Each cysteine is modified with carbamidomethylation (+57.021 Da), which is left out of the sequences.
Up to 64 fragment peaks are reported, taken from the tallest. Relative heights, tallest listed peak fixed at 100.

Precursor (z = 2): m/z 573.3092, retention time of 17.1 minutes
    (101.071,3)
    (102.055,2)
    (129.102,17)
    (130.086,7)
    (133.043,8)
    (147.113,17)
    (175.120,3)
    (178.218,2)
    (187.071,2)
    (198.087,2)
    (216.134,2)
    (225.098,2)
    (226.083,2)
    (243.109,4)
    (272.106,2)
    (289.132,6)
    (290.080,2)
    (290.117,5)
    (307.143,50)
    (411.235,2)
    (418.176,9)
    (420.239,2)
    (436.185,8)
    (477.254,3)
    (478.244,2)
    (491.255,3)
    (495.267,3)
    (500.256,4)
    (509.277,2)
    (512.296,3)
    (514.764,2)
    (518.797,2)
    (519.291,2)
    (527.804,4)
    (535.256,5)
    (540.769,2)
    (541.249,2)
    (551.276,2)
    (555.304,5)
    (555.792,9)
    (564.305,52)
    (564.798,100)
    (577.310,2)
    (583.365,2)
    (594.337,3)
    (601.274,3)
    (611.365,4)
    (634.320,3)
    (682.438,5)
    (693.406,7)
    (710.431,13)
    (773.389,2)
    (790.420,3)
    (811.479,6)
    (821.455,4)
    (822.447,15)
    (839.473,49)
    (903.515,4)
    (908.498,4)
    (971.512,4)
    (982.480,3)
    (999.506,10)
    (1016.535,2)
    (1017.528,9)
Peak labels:
m/z 564.798: precursor-NH3²⁺
m/z 564.305: precursor-H2O²⁺
m/z 307.143: y2
m/z 839.473: b7
m/z 129.102: y1-H2O
m/z 147.113: y1
m/z 822.447: b7-NH3
m/z 710.431: b6
m/z 999.506: b8
m/z 418.176: y3-H2O
m/z 436.185: y3
m/z 133.043: imm. C(cam)
m/z 130.086: y1-NH3
m/z 693.406: b6-NH3
m/z 811.479: a7
m/z 289.132: y2-H2O
m/z 682.438: a6
m/z 535.256: y4
m/z 290.117: y2-NH3
m/z 500.256: b8²⁺
m/z 611.365: b5
m/z 821.455: b7-H2O
m/z 903.515: y7
m/z 243.109: b2
m/z 971.512: a8
m/z 101.071: a1
m/z 491.255: b8-H2O²⁺
m/z 512.296: b4
m/z 982.480: b8-NH3
m/z 594.337: b5-NH3
m/z 790.420: y6
m/z 495.267: b4-NH3
m/z 634.320: y5
m/z 290.080: EC internal
m/z 411.235: b7-H2O²⁺
m/z 226.083: b2-NH3
m/z 509.277: y8²⁺
m/z 583.365: a5
m/z 773.389: y6-NH3
m/z 420.239: b7²⁺
m/z 225.098: b2-H2O
m/z 102.055: imm. E
Proposed peptides:
* QNLRVVECK: very strong, 99%
Elemental formula: C47H84N16O15S; Theoretical neutral mass: 1144.6023 Da; Share of listed intensity explained: 87%; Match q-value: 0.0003; Observed mass: 1144.604 Da

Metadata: Recorded for this sample: run type: standard; material: synthetic tryptic peptide pool. The instrument in this experiment was Orbitrap Fusion ETD; ions were fragmented by HCD. Source: synthetic peptides.